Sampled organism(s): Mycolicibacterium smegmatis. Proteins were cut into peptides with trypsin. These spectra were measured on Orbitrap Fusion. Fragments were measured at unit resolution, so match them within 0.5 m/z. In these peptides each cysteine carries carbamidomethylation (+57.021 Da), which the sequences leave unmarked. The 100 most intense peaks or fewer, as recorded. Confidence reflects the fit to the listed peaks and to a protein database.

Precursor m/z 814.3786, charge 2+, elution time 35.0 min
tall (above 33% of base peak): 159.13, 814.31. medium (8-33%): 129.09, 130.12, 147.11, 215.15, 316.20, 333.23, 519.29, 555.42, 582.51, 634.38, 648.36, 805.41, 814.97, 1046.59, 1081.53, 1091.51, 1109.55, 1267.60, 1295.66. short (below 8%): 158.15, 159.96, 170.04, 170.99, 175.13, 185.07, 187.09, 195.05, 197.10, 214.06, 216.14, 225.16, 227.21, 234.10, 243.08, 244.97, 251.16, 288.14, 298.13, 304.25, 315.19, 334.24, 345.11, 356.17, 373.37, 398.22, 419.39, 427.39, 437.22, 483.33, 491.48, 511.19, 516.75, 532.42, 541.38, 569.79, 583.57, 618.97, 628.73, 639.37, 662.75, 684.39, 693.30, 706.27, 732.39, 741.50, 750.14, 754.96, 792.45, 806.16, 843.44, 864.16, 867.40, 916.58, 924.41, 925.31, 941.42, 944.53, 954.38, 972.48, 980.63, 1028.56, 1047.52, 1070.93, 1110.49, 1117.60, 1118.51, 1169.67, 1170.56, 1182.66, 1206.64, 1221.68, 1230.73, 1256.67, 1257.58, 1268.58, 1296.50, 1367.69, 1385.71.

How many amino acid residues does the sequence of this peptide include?
Residues: 12.

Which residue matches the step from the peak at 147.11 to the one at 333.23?
Gap 186.12: tryptophan (W), residue mass 186.08.

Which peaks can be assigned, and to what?
147.11: y1 +K; 333.23: y2 +W; 519.29: y3 +W; 941.42: y6 +REH; 1256.67: y9 +GEE; 628.73: y9(2+); 1385.71: y10 +E; 693.30: y10(2+); 750.14: y11(2+) +L; 243.08: b2 +EL; 843.44: b7; 972.48: b8 +E; 1109.55: b9 +H; 555.42: b9(2+); 1295.66: b10 +W; 648.36: b10(2+); 129.09: y1-H2O; 130.12: y1-NH3; 315.19: y2-H2O; 316.20: y2-NH3; 639.37: y4-NH3; 924.41: y6-NH3; 1182.66: y8-NH3; 1367.69: y10-H2O; 225.16: b2-H2O; 954.38: b8-H2O; 1091.51: b9-H2O; 215.15: a2; 944.53: a8; 1081.53: a9; 1267.60: a10; 805.41: prec-H2O(2+); 159.13: Imm-W; 925.31: y6-NH3 isotope; 1110.49: b9 isotope; 1257.58: y9 isotope; 1296.50: b10 isotope

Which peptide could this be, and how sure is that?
{"ELEGEEREHWWK": "confident, 99%"}

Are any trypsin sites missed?
The sequence shows 1: after R7.